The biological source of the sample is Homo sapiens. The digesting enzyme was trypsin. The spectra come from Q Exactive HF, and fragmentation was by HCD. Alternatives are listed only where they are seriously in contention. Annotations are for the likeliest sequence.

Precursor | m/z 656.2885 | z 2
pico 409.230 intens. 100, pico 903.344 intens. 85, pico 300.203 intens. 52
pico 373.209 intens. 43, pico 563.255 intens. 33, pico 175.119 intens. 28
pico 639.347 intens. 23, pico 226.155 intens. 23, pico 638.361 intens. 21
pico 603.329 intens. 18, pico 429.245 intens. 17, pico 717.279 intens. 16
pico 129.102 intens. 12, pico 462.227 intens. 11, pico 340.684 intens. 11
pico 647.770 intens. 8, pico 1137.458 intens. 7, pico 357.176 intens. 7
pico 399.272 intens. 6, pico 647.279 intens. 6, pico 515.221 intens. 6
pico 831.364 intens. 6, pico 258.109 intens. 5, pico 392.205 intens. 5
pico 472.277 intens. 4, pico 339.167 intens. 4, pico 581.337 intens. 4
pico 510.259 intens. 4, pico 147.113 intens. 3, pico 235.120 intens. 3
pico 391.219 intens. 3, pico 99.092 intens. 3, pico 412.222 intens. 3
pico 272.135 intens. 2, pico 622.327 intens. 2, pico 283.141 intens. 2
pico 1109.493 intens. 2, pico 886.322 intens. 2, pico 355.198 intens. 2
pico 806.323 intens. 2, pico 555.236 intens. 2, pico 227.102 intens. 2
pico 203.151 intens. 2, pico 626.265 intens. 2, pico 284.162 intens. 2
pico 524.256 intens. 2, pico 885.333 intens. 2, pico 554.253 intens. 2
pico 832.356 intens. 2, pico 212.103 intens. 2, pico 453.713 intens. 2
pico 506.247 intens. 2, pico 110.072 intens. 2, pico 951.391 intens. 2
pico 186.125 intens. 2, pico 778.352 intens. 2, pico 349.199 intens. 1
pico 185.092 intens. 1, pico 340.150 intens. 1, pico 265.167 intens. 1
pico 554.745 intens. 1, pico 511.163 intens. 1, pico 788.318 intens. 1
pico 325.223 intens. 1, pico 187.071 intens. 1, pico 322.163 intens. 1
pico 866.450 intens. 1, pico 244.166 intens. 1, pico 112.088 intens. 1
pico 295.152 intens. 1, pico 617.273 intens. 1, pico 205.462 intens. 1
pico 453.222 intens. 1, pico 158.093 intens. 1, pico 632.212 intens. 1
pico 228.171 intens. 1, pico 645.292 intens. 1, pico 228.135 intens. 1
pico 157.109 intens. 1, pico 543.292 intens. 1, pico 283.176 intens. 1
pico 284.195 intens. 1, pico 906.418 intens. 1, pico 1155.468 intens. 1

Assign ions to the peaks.
immonium H at 110.072, immonium R-NH3 at 112.088, y(1)-H2O at 157.109, y(1)-NH3 at 158.093, y(1) at 175.119, b(2) at 187.071, PH internal at 235.120, DR internal at 272.135, y(2)-NH3 at 295.152, y(5)(2+) at 340.684, y(3)-H2O at 391.219, y(3)-NH3 at 392.205, y(3) at 409.230, y(7)-H2O(2+) at 453.222, y(7)-NH3(2+) at 453.713, y(7)(2+) at 462.227, y(4)-H2O at 506.247, DQDR internal at 515.221, y(4) at 524.256, y(9)-H2O(2+) at 554.253, y(9)-NH3(2+) at 554.745, y(9)(2+) at 563.255, b(6) at 632.212, parent-H2O(2+) at 647.279, parent-NH3(2+) at 647.770, b(7) at 788.318, b(8)-H2O at 885.333, b(8)-NH3 at 886.322, b(8) at 903.344, y(7)-NH3 at 906.418, b(10) at 1137.458

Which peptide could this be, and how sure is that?
ADSDQDRDPHR
Chance of being right: 0.99
Other possibilities: none close

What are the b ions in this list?
b2, b6, b7, b8 and b10.